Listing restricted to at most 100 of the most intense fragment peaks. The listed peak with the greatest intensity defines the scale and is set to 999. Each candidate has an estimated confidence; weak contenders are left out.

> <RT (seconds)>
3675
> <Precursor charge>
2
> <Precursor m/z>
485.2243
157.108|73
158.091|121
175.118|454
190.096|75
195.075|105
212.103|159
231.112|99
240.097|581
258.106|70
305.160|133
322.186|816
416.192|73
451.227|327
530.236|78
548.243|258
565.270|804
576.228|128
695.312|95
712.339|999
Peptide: EQFNEFR
Probability correct: 99%
Elemental formula: C43H60N12O14
Calculated monoisotopic mass: 968.4352 Da
Explained intensity: 87%
Cleavages seen: 5 of 6
Protein's organism: Homo sapiens
Neutral mass: 968.434 Da
Order not fixed by the main ion series: E1-Q2
Matched peaks: 157.108 = y1-H2O | 158.091 = y1-NH3 | 175.118 = y1 | 240.097 = b2-H2O | 258.106 = b2 | 305.160 = y2-NH3 | 322.186 = y2 | 451.227 = y3 | 548.243 = y4-NH3 | 565.270 = y4 | 695.312 = y5-NH3 | 712.339 = y5

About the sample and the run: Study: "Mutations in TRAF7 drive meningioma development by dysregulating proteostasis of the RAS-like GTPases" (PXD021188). The sample analysed here came from Homo sapiens. Recorded for this sample: material: primary meningeal cells; extract: tryptic digest, total proteome. enzyme=trypsin. The spectra were recorded on Q Exactive HF.